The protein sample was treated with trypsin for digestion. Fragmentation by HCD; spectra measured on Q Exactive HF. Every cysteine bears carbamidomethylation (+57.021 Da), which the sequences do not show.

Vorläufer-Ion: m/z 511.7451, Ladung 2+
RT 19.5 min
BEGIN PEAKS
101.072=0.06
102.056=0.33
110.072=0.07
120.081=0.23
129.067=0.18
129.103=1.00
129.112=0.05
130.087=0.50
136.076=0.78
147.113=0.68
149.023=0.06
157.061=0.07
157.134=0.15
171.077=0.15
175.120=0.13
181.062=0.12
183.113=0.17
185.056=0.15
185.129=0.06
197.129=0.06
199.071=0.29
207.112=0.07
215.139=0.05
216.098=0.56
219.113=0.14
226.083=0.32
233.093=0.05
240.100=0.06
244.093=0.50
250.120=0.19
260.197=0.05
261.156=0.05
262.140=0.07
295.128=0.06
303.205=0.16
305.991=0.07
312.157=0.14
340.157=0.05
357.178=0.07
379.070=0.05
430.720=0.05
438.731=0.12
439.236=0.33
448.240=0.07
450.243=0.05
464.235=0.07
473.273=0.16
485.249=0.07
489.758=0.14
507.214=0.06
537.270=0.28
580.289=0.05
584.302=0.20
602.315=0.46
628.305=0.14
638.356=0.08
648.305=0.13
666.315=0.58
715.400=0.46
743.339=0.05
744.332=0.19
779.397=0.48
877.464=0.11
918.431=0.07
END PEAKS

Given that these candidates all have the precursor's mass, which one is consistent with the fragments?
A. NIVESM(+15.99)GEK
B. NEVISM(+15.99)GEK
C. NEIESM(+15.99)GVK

Choice C (NEIESM(+15.99)GVK).

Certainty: 0.99
Peak labels: 147.113 [y1]; 303.205 [y3]; 450.243 [y4]; 537.270 [y5]; 666.315 [y6]; 779.397 [y7]; 244.093 [b2]; 357.178 [b3]; 129.103 [y1-H2O]; 130.087 [y1-NH3]; 473.273 [y5-CH4SO]; 602.315 [y6-CH4SO]; 648.305 [y6-H2O]; 715.400 [y7-CH4SO]; 226.083 [b2-H2O]; 340.157 [b3-NH3]; 216.098 [a2]; 102.056 [imm. E]